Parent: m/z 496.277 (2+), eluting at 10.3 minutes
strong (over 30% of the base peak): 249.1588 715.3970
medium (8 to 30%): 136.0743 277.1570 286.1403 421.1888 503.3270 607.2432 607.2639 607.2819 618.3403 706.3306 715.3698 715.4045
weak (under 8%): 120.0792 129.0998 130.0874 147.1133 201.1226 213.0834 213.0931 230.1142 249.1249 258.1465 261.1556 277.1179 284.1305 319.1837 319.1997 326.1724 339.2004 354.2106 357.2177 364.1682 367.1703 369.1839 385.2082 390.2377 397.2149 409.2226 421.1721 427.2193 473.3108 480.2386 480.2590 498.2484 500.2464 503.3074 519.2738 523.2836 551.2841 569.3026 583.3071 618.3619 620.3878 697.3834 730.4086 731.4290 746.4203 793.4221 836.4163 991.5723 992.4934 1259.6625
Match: YLPDLATAK (prob. 99%)
Elemental formula: C46H74N10O14
Intensity explained: 48%
Backbone bonds with an ion: 6 of 8
Protein match: Very long-chain specific acyl-CoA dehydrogenase, mitochondrial (A0A0K0DXU5)
Organism: Strongyloides stercoralis
Order taken from the database: Y1-L2, T7-A8
Explained peaks: 147.1133 y1, 319.1997 y3, 390.2377 y4, 503.3270 y5, 618.3403 y6, 715.3970 y7, 277.1570 b2, 130.0874 y1-17, 201.1226 y2-17, 697.3834 y7-18, 249.1588 a2, 326.1724 int. LPD, 357.2177 int. LATA, 136.0743 imm. Y

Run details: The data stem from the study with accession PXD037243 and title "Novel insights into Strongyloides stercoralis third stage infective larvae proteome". The material is from Strongyloides stercoralis. Sample conditions: material: infective third-stage larvae (iL3); time: 3 days agar plate culture; extract: RapiGest SF in TEAB lysate, tryptic digest. Enzyme: trypsin. The instrument was TripleTOF 5600.